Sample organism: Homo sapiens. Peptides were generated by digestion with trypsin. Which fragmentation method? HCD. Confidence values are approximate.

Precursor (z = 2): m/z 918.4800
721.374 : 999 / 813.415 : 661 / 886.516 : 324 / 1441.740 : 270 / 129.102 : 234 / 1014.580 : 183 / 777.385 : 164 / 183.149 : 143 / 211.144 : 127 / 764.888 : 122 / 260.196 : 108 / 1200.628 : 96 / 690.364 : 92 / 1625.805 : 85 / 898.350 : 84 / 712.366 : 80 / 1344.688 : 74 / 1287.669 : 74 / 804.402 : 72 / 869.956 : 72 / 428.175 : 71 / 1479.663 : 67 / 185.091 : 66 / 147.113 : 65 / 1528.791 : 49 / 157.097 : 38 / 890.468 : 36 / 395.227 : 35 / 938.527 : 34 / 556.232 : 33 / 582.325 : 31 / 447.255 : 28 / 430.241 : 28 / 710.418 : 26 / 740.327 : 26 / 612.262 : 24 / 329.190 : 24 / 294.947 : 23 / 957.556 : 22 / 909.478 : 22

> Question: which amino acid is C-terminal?
Arginine, R.

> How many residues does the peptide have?
It has 19 residues.

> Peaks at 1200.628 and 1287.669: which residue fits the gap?
A gap of 87.041 fits serine (S), residue mass 87.032.

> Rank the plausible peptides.
PLPSPGSGEGAPVFLTGPR, high

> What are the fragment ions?
| m/z | ion |
|---|---|
| 329.190 | y3 |
| 430.241 | y4 |
| 886.516 | y8 |
| 957.556 | y9 |
| 1014.580 | y10 |
| 1200.628 | y12 |
| 1287.669 | y13 |
| 1344.688 | y14 |
| 1441.740 | y15 |
| 721.374 | y15^2 |
| 1528.791 | y16 |
| 764.888 | y16^2 |
| 1625.805 | y17 |
| 813.415 | y17^2 |
| 869.956 | y18^2 |
| 211.144 | b2 |
| 395.227 | b4 |
| 712.366 | y15-H2O^2 |
| 183.149 | a2 |
| 909.478 | precursor-H2O^2 |
| 157.097 | internal PS-CO |
| 185.091 | internal PS |
| 428.175 | internal PGSGE |

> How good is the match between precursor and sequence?
The computed m/z is 918.4862; the error is therefore -6.7 ppm.